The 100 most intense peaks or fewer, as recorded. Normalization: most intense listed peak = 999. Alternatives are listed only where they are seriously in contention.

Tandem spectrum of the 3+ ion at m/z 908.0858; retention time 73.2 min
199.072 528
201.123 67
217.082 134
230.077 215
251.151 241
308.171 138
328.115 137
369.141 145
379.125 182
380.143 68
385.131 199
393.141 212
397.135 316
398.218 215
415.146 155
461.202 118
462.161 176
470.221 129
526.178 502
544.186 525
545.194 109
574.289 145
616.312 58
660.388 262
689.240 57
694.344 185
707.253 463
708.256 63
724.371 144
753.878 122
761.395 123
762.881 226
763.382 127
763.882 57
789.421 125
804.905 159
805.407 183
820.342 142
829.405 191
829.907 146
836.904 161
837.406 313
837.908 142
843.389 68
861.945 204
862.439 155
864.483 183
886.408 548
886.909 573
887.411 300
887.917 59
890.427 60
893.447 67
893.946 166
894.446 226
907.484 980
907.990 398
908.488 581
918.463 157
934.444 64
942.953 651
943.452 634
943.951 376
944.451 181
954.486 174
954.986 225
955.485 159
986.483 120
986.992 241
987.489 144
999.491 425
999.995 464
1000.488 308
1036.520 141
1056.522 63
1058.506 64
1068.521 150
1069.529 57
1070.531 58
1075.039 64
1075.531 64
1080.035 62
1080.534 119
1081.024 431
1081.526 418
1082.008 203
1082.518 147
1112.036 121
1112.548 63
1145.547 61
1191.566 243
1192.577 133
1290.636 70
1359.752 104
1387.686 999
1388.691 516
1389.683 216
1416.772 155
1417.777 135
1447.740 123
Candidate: Q(+0.98)DTSEYIISC(+57.02)HPVGTDEEPLQFR
Confidence in the match: likely, 80%
Could also be: QDTSEYIISC(+57.02)HPVGTDEEPLQFR with an M+1 precursor [long shot, 15%]
Protein match: Fibronectin (FN1, P02751)
Position in protein: 2218-2240
Peak labels under the best match: 217.082 is a2; 328.115 is b3-H2O; 380.143 is internal SEY; 385.131 is internal SC(+57.02)H; 415.146 is b4-H2O; 544.186 is b5-H2O; 545.194 is b5-H2O iso1; 660.388 is y5; 694.344 is y12++; 707.253 is b6-H2O; 708.256 is b6-H2O iso1; 753.878 is y13-H2O++; 762.881 is y13++; 763.382 is y13++ iso1; 763.882 is y13++ iso2; 789.421 is y6; 820.342 is b7-H2O; 886.408 is y15++; 886.909 is y15++ iso1; 887.411 is y15++ iso2; 887.917 is y15++ iso3; 918.463 is y7; 934.444 is y16-NH3++; 942.953 is y16++; 943.452 is y16++ iso1; 943.951 is y16++ iso2; 944.451 is y16++ iso3; 999.491 is y17++; 999.995 is y17++ iso1; 1081.024 is y18++; 1081.526 is y18++ iso1; 1145.547 is y19++; 1191.566 is y10; 1192.577 is y10 iso1; 1290.636 is y11; 1387.686 is y12; 1388.691 is y12 iso1; 1389.683 is y12 iso2

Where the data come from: Species: Homo sapiens. How were the ions fragmented? By HCD.